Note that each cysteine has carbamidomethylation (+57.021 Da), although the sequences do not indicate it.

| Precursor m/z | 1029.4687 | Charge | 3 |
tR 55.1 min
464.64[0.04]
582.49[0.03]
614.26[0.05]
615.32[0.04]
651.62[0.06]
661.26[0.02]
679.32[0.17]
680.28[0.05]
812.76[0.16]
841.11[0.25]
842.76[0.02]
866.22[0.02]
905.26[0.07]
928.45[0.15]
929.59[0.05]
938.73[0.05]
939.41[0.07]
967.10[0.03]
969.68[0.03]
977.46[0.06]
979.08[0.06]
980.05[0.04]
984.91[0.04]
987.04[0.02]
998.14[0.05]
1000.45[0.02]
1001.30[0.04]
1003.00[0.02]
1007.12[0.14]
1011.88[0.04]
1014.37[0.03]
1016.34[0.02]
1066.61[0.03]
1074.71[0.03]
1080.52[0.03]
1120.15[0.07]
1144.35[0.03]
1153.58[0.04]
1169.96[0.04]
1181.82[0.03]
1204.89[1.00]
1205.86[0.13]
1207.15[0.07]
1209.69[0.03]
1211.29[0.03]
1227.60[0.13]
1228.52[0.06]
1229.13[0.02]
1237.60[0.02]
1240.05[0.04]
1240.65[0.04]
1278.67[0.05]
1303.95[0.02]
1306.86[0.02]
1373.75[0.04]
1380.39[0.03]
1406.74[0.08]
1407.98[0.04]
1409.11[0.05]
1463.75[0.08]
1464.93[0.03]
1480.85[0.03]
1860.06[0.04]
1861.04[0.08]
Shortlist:
1) GLP[+15.9949]GPP[+15.9949]GAPGP[+15.9949]QGFQGP[+15.9949]PGEP[+15.9949]GEP[+15.9949]GGSGPMGPR, probability 10%
2) GLP[+15.9949]GP[+15.9949]PGAPGP[+15.9949]QGFQGPP[+15.9949]GEP[+15.9949]GEP[+15.9949]GGSGPMGPR, probability 10%
3) GLP[+15.9949]GP[+15.9949]PGAP[+15.9949]GPQGFQGP[+15.9949]PGEP[+15.9949]GEP[+15.9949]GGSGPMGPR, probability 10%
Annotated peaks, taking the likeliest candidate: 679.32 (b8); 680.28 (b8 iso1); 812.76 (y17²⁺); 841.11 (y18²⁺); 928.45 (y10); 929.59 (y10 iso1); 987.04 (b21²⁺); 1007.12 (y21²⁺); 1074.71 (b12); 1204.89 (y25²⁺); 1227.60 (y13); 1228.52 (y13 iso1); 1240.05 (y26²⁺); 1278.67 (b14); 1373.75 (y29²⁺); 1406.74 (b15); 1463.75 (b16); 1464.93 (b16 iso1)

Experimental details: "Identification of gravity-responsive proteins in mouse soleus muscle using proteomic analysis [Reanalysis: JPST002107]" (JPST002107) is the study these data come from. The sample was taken from Mus musculus. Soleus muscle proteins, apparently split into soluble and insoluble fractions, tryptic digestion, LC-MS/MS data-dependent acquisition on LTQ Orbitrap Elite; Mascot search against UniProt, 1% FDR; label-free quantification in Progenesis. Conditions of this sample: strain: C57BL/6J; material: soleus muscle; treatment: hypergravity. Enzyme used for proteolysis: trypsin. The mass spectrometer used for acquisition was LTQ Orbitrap Elite. Fragment tolerance: 0.5 m/z.